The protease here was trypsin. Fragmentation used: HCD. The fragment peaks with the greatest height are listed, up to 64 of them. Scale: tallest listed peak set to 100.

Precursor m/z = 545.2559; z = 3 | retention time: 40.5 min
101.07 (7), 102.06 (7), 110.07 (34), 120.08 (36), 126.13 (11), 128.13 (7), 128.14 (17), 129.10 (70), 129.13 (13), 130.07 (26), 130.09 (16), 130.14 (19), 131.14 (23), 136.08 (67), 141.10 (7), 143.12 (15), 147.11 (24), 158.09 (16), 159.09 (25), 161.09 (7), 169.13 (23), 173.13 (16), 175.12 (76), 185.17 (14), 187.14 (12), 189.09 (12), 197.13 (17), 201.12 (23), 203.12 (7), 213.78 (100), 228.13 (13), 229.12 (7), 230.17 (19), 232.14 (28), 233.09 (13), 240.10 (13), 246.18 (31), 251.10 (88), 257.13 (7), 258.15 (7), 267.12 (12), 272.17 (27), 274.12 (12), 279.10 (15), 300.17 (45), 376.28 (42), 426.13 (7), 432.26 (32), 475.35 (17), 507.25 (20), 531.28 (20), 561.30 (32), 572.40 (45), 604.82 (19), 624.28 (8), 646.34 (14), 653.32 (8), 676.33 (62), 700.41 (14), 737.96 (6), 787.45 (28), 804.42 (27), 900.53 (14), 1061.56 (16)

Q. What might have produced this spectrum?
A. DYM[Oxidation]FSGLKDETVGR [99%]

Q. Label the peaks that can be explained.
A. 251.10 (a(2)), 175.12 (y(1)), 136.08 (immonium Y), 676.33 (y(6)), 120.08 (immonium F), 432.26 (y(4)), 561.30 (y(5)), 232.14 (y(2)), 804.42 (y(7)), 531.28 (y(10)^2), 604.82 (y(11)^2), 158.09 (y(1)-17), 1061.56 (y(10)), 279.10 (b(2)), 102.06 (immonium E), 258.15 (int SGL), 426.13 (b(3))

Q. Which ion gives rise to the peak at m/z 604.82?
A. The peak at m/z 604.82 is the ion y(11)^2, which here means the last 11 residues (FSGLKDETVGR), charge 2+.

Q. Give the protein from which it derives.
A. Protein XRP2 (RP2, O75695, Homo sapiens), residues 39 to 52.

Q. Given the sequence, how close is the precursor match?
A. Error +0.3 ppm vs. calculated m/z 545.2557.